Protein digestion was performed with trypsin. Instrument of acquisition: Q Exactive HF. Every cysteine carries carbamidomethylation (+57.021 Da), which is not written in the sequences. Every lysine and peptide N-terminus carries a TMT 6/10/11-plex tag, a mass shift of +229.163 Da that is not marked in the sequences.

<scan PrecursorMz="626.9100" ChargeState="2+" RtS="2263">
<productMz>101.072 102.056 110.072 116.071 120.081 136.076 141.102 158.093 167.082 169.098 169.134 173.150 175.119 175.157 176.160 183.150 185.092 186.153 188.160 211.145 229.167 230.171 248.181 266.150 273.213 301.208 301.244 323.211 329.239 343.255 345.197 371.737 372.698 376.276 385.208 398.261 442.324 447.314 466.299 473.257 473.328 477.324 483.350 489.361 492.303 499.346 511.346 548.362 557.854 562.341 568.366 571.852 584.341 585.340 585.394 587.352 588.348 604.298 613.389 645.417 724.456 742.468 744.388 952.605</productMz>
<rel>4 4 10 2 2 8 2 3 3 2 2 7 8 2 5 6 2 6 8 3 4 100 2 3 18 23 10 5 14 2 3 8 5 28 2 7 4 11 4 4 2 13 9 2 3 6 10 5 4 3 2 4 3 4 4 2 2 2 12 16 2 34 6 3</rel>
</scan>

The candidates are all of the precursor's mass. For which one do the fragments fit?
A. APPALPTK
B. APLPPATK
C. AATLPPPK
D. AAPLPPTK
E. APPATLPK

B: APLPPATK.

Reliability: 99%
Matched peaks: 230.171 = tag ion, 266.150 = internal PPA, 273.213 = a1, 301.208 = b1, 323.211 = y4++, 371.737 = y5++, 376.276 = y1, 398.261 = b2, 477.324 = y2, 483.350 = a3, 511.346 = b3, 548.362 = y3, 645.417 = y4, 724.456 = y5-H2O, 742.468 = y5, 952.605 = y7